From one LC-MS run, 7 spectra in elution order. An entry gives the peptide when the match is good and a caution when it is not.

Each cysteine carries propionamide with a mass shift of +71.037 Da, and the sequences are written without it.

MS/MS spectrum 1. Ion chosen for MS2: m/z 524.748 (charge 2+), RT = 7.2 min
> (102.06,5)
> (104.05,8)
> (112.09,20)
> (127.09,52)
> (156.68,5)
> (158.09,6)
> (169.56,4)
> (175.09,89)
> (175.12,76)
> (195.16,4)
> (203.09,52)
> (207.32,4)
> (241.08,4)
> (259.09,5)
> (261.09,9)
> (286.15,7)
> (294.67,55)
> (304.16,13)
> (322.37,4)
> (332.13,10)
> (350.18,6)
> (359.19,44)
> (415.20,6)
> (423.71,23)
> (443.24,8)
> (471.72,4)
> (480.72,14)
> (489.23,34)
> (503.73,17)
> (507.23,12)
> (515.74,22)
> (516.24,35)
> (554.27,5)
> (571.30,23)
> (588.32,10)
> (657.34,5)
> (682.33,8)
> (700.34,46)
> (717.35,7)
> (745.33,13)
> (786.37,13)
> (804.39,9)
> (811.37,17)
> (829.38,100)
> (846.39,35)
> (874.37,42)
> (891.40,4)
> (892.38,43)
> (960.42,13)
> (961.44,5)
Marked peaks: [(175.12, "y1"), (304.16, "y2"), (588.32, "y4"), (294.67, "y4 2+"), (717.35, "y5"), (359.19, "y5 2+"), (423.71, "y6 2+"), (489.23, "y7 2+"), (203.09, "b2"), (332.13, "b3"), (745.33, "b6"), (874.37, "b7"), (158.09, "y1-NH3"), (286.15, "y2-H2O"), (443.24, "y3-NH3"), (571.30, "y4-NH3"), (700.34, "y5-NH3"), (350.18, "y5-H2O 2+"), (829.38, "y6-NH3"), (415.20, "y6-NH3 2+"), (960.42, "y7-NH3"), (480.72, "y7-NH3 2+"), (175.09, "a2"), (515.74, "precursor-H2O 2+"), (516.24, "precursor-NH3 2+"), (241.08, "internal EE-H2O"), (259.09, "internal EE"), (261.09, "internal ME"), (102.06, "E immonium"), (104.05, "M immonium"), (112.09, "R-NH3 immonium")]
Best hit: AMEEQRER
Confidence in the match: 90%
Intensity explained: 76%

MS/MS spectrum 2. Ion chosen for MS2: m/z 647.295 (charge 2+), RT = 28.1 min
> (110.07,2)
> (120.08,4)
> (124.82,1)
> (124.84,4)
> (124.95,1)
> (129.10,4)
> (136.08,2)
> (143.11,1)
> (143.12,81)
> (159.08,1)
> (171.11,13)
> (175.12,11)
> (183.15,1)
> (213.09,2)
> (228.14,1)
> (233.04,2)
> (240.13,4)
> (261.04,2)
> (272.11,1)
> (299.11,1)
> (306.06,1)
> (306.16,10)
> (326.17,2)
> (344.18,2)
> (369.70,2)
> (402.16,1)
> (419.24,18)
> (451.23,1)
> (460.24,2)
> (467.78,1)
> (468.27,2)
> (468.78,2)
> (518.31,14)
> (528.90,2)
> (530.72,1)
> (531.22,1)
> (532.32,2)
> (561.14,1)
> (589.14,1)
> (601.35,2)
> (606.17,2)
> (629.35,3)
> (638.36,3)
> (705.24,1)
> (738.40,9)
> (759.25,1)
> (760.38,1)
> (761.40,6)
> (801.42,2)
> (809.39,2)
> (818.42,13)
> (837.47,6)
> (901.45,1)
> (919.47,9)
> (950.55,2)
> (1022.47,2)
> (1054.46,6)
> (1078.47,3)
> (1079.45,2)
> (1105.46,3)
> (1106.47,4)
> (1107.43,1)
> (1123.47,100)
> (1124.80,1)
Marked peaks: none made
Best hit: none found

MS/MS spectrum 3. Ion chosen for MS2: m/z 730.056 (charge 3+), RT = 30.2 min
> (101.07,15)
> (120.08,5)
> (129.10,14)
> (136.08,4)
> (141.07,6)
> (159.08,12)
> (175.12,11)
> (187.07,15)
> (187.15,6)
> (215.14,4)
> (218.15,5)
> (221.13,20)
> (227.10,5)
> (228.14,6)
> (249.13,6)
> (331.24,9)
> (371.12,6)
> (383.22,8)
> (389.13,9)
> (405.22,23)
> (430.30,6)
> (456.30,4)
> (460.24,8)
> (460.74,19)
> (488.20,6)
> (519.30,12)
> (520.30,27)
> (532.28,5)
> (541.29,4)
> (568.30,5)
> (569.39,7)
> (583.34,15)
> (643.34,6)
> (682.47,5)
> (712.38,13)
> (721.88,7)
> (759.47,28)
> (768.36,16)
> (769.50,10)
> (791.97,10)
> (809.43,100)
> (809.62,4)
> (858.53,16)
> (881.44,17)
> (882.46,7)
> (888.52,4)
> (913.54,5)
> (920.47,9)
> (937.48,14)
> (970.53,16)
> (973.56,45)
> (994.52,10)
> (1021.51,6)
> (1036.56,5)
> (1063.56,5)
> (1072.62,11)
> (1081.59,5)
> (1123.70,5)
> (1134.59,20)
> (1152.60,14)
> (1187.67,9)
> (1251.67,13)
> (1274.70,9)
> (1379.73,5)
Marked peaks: none made
Best hit: no peptide assigned

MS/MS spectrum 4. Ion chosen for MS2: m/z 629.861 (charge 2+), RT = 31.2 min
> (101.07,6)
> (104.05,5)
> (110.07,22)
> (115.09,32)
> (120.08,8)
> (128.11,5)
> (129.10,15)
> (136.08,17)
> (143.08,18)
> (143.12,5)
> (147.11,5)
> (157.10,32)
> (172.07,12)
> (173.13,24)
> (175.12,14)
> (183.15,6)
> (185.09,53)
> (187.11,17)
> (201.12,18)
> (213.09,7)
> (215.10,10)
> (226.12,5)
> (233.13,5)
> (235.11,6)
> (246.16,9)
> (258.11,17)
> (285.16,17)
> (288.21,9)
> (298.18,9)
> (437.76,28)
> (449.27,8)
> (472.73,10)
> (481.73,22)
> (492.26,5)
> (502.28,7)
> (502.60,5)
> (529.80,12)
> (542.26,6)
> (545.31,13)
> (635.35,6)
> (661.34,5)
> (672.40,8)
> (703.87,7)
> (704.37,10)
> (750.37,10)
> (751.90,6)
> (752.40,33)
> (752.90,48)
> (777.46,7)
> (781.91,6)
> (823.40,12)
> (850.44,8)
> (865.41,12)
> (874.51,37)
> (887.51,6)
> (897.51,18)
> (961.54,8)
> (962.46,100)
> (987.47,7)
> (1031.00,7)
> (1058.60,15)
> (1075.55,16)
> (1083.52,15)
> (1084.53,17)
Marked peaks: [(147.11, "y1"), (777.46, "y7"), (874.51, "y8"), (437.76, "y8 2+"), (961.54, "y9"), (1058.60, "y10"), (529.80, "y10 2+"), (201.12, "b2"), (298.18, "b3"), (129.10, "y1-H2O"), (173.13, "a2"), (120.08, "F immonium")]
Best hit: VTPSPGDFVLVK
Confidence in the match: 80%

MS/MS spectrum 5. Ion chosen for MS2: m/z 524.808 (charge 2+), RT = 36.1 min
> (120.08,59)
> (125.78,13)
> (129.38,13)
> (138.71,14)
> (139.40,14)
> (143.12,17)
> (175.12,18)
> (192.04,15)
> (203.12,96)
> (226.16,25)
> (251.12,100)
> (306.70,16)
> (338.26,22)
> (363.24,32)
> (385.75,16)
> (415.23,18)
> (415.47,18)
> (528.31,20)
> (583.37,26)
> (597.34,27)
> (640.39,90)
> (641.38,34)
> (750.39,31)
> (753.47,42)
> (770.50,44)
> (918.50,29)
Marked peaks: none made
Best hit: none found

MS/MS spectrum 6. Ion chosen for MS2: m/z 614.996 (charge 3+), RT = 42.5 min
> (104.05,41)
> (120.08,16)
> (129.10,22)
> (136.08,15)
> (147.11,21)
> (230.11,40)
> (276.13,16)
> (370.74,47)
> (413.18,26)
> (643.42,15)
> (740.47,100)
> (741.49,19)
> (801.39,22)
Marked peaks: [(147.11, "y1"), (643.42, "y6"), (740.47, "y7"), (370.74, "y7 2+"), (276.13, "b2"), (801.39, "b6"), (129.10, "y1-H2O"), (413.18, "internal PWE"), (104.05, "M immonium"), (120.08, "F immonium")]
Best hit: QFLPWEMGNPGVQVLK
Confidence in the match: 90%
Intensity explained: 81%; Protein: Glycolate oxidase (SAMN02745219_02946, A0A1M6KQQ4); Location: 425-440

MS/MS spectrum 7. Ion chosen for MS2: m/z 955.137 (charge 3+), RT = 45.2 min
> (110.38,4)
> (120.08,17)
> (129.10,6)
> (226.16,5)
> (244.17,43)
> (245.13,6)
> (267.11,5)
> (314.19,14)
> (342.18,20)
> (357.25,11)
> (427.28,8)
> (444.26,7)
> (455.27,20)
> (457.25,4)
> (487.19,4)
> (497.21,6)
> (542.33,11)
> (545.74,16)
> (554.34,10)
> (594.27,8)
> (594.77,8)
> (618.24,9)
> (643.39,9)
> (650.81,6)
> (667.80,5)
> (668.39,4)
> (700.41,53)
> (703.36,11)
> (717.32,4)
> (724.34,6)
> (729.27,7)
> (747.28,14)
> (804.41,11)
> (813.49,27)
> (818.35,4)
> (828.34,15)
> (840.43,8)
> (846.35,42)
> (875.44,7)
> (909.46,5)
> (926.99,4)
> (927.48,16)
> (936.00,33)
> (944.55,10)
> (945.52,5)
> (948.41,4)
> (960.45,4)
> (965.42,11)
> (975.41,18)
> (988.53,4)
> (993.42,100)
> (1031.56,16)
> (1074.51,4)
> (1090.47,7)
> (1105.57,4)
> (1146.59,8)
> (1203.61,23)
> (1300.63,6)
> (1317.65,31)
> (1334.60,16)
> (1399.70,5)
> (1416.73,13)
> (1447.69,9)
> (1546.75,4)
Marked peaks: [(244.17, "y2"), (357.25, "y3"), (542.33, "y5"), (643.39, "y6"), (700.41, "y7"), (813.49, "y8"), (1031.56, "y10"), (1146.59, "y11"), (267.11, "b2"), (487.19, "b4"), (1074.51, "b9"), (960.45, "b17 2+"), (129.10, "y1-H2O"), (226.16, "y2-H2O"), (1300.63, "b11-H2O"), (650.81, "b11-H2O 2+"), (457.25, "internal VFP[Oxidation]P"), (120.08, "F immonium")]
Best hit: EHGYVEVFP[Oxidation]PFVVNSDSMIGTGQLPK
Confidence in the match: 65%
Alternatives: EHGYVEVFPP[Oxidation]FVVNSDSMIGTGQLPK, 20%
Protein: Serine--tRNA ligase (serS, A0A6N7ISI9); Location: 187-212

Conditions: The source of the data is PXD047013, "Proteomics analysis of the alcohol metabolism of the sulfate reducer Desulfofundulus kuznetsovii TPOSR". The sample originates from Desulfofundulus sp. TPOSR. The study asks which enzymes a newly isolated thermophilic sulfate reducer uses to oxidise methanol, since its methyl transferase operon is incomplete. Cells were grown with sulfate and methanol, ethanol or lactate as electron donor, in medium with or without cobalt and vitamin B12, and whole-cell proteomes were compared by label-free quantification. Sample conditions: strain: TPOSR (DSM 110707); genome: GCF_011393055.1; material: cells; treatment: lactate (20 mM) as electron donor; time: mid-exponential phase. The enzyme used for digestion was trypsin. Tandem mass spectra were obtained on Orbitrap Exploris 480 by means of HCD fragmentation.